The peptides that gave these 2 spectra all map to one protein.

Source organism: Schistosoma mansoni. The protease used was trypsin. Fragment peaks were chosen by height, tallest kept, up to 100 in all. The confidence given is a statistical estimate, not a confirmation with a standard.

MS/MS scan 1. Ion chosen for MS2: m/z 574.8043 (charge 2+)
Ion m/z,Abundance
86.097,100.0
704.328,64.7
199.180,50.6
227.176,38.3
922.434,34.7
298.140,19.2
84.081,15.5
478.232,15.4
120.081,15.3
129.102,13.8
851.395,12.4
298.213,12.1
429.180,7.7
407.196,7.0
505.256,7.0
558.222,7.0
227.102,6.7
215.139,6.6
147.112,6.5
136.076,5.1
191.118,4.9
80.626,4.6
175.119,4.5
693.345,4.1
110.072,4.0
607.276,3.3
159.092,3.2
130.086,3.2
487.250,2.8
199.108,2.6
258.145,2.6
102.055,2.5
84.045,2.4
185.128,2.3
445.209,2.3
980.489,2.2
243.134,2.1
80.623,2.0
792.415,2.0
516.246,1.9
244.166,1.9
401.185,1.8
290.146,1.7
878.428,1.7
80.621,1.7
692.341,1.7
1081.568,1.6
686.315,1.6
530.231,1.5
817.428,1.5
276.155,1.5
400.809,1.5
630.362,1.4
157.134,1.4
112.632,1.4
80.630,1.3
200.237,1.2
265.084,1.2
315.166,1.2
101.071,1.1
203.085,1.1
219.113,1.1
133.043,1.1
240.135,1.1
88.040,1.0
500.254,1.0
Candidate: LLAFPEAMEK (confidence 99%)
Fragment assignments: 84.045 imm E-H2O, 84.081 imm K-NH3, 86.097 imm L/I, 102.055 imm E, 120.081 imm F, 129.102 y1-H2O, 130.086 y1-NH3, 147.112 y1, 157.134 internal-LA-CO, 185.128 internal-LA, 191.118 internal-AF-CO, 199.108 internal-PE-CO, 199.180 a2, 203.085 internal-AM, 219.113 internal-AF, 227.102 internal-PE, 227.176 b2, 258.145 y2-H2O, 276.155 y2, 298.140 internal-PEA, 298.213 b3, 407.196 y3, 429.180 internal-PEAM, 445.209 internal-AFPE, 478.232 y4, 558.222 internal-PEAME, 607.276 y5, 686.315 y6-H2O, 704.328 y6, 851.395 y7, 922.434 y8

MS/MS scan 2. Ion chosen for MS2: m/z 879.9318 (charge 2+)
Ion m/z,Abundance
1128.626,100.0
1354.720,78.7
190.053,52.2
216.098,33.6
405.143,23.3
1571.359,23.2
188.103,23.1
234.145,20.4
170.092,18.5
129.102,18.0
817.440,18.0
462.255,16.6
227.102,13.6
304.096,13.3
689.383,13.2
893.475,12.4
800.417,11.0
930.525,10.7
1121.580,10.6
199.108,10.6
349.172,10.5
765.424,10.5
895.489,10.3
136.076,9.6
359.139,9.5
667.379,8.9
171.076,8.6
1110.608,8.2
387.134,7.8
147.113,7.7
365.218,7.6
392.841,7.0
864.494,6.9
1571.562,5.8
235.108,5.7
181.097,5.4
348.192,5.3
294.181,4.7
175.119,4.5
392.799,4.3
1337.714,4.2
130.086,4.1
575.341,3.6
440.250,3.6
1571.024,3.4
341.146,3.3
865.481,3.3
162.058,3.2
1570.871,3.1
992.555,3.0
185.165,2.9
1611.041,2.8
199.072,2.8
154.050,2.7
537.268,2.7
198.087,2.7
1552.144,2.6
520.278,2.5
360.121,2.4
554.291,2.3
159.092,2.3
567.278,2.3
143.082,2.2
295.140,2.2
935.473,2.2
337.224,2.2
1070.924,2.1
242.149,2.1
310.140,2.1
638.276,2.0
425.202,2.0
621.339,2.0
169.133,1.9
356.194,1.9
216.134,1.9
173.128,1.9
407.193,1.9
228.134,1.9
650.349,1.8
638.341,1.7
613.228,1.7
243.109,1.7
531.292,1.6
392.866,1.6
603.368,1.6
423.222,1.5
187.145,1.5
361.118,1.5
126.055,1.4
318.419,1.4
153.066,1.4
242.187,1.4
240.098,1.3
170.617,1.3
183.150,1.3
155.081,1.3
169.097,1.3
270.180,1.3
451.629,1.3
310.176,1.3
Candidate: [Acetyl]-M[Oxidation]NTPEPTIQNILDSK (confidence 99%)
Fragment assignments: 129.102 y1-H2O, 130.086 y1-NH3, 147.113 y1, 162.058 a1, 181.097 internal-TP-H2O, 188.103 internal-NT-CO, 190.053 b1, 198.087 internal-NT-H2O, 199.108 internal-TP, 216.098 internal-NT, 216.134 y2-H2O, 227.102 internal-PE, 228.134 internal-NI, 234.145 y2, 240.098 b2-CH4SO, 242.149 internal-IQ, 243.109 internal-QN, 304.096 b2, 341.146 b3-CH4SO, 349.172 y3, 356.194 internal-IQN, 387.134 b3-H2O, 405.143 b3, 425.202 internal-TPEP, 440.250 internal-PTIQ, 462.255 y4, 554.291 internal-PTIQN, 575.341 y5, 613.228 b5-H2O, 667.379 internal-PTIQNI, 689.383 y6, 800.417 y7-NH3, 817.440 y7, 930.525 y8, 1110.608 y10-H2O, 1128.626 y10, 1354.720 y12
Probable second peptide in the scan: AYILQLNKEEEEANQVYQSVIR/3 at m/z 879.79, with 175.119 y1, 235.108 b2, 348.192 b3, 765.424 y6, 864.494 y7, 992.555 y8

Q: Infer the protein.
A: ATPase ASNA1 homolog (A0A3Q0KVB9).

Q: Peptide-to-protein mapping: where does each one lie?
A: MNTPEPTIQNILDSK (1-15), LLAFPEAMEK (158-167).

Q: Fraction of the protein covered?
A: 25/342 residues (7%).